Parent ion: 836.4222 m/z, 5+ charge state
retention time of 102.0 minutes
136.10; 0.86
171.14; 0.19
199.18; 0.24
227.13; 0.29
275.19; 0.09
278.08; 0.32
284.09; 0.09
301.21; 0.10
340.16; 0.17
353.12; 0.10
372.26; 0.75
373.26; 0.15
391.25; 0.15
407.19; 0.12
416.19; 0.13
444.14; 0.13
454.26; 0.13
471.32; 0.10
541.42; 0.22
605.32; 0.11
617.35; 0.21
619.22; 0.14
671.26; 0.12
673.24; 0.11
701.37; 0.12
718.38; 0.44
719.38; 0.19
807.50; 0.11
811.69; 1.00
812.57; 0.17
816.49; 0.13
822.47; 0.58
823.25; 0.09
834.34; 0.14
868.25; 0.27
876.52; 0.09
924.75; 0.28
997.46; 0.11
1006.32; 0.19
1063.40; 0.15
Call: VVEYNIPEGC[+57.0215]IGGYYPELNYLIPLEHHALESHVPAGK - highly likely
Modifications: carbamidomethylation on C10; Elemental formula: C192H285N47O56S; Mass error: +3.0 ppm; Intensity explained: 67%; Bond coverage: 12 of 36; Order not shown by the fragments: E3-N5, P7-Y15, P16-L18, P23-H32, A35-K37
Peak labels: [(811.69, "y(15) 2+"), (136.10, "imm Y"), (372.26, "y(4)"), (822.47, "y(22) 3+"), (718.38, "b(6)"), (924.75, "y(17) 2+"), (868.25, "y(16) 2+"), (199.18, "b(2)"), (1006.32, "y(18) 2+"), (171.14, "a(2)"), (719.38, "b(6) isotope"), (1063.40, "y(19) 2+"), (373.26, "y(4) isotope"), (454.26, "y(5)-NH3"), (701.37, "b(6)-NH3"), (671.26, "y(18) 3+"), (605.32, "b(5)"), (807.50, "y(8)-NH3"), (471.32, "y(5)"), (275.19, "y(3)")]

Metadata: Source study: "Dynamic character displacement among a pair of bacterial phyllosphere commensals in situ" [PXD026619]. Species listed for the study: Rhizobium sp. Leaf68 and Sphingomonas sp. Leaf257. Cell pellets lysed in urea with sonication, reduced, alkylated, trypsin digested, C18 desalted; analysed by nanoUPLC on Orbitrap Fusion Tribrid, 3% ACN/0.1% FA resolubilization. Protein cleavage by trypsin. Spectra were recorded on Orbitrap Fusion using HCD fragmentation. Fragment tolerance: 0.5 m/z.